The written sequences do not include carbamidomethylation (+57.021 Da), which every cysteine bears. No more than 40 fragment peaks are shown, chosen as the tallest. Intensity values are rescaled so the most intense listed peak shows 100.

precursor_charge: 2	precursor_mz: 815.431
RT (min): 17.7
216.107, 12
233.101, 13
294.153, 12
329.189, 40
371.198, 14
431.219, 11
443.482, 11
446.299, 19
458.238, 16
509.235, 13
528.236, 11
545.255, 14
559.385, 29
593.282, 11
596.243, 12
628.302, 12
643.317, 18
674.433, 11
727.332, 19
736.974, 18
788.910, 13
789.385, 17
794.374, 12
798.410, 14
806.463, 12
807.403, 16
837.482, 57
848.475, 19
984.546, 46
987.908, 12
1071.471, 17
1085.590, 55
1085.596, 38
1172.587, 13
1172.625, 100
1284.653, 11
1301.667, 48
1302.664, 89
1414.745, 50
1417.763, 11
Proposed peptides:
1) SQIESTFYDISVIK (99%)
Formula: C74H116N16O25
Calculated mass: 1628.8298 Da
Bond coverage: 8 of 13
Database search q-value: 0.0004
Fragment ions: internal-IEST = 431.219; y4 = 446.299; b5-17 = 528.236; b5 = 545.255; y5 = 559.385; b6-18 = 628.302; y7 = 837.482; y8 = 984.546; b9 = 1071.471; y9 = 1085.590; y10 = 1172.625; y11-17 = 1284.653; y11 = 1301.667; y12 = 1414.745

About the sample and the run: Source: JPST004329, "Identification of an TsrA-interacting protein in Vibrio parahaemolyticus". Sample details: organism: Vibrio parahaemolyticus; strain: RIMD2210633. The proteins had been digested by trypsin.